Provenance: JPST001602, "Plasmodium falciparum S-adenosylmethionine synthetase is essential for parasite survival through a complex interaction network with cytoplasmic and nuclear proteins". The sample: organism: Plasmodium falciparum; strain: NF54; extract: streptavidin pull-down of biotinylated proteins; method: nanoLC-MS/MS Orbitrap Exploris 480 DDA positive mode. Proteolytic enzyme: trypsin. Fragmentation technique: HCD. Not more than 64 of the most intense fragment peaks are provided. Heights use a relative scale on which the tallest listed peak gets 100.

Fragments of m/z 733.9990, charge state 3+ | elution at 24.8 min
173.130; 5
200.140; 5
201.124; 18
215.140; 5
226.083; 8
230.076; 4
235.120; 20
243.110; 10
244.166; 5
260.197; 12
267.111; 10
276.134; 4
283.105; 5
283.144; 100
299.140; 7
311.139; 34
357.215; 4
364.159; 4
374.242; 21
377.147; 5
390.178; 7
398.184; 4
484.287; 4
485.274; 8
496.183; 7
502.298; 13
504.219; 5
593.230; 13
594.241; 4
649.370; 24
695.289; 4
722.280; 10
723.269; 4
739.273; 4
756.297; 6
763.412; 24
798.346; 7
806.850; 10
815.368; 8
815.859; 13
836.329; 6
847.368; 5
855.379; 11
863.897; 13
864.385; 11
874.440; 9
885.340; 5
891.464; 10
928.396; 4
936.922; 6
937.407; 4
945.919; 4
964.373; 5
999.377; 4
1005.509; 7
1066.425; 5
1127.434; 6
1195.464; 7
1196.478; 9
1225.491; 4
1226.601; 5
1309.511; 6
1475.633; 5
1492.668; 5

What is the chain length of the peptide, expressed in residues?
Residues: 17.

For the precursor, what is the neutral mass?
Neutral mass = 3 × (m/z − 1.00728) = 2198.975 Da.

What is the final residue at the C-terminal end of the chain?
Lysine (K).

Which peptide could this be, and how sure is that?
  FYYPHENDENQNFQNLK - 99%

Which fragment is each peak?
230.076,internal-ND
235.120,internal-PH
243.110,internal-NQ
260.197,y2
267.111,internal-HE
276.134,internal-FQ
283.144,a2
311.139,b2
357.215,y3-NH3
364.159,internal-PHE
374.242,y3
390.178,internal-QNF
398.184,internal-YPH
484.287,y4-H2O
485.274,y4-NH3
496.183,internal-HEND
502.298,y4
504.219,internal-NQNF
593.230,internal-PHEND
649.370,y5
763.412,y6
806.850,y13-NH3++
815.368,y13++
855.379,y14-NH3++
863.897,y14++
874.440,y7-NH3
891.464,y7
936.922,y15-NH3++
1005.509,y8
1066.425,b8
1195.464,b9
1309.511,b10
1475.633,y12-NH3
1492.668,y12

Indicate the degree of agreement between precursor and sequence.
Calculation gives m/z 733.9959, hence an error of +4.3 ppm.

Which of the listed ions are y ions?
y2, y3, y4, y5, y6, y7, y8, y12, y13 and y14.

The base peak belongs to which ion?
The annotation at m/z 283.144 is a2, which stands for the first 2 residues (FY), charge 1+, minus CO.

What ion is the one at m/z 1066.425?
That's b8 at m/z 1066.425, in other words the first 8 residues (FYYPHEND), charge 1+.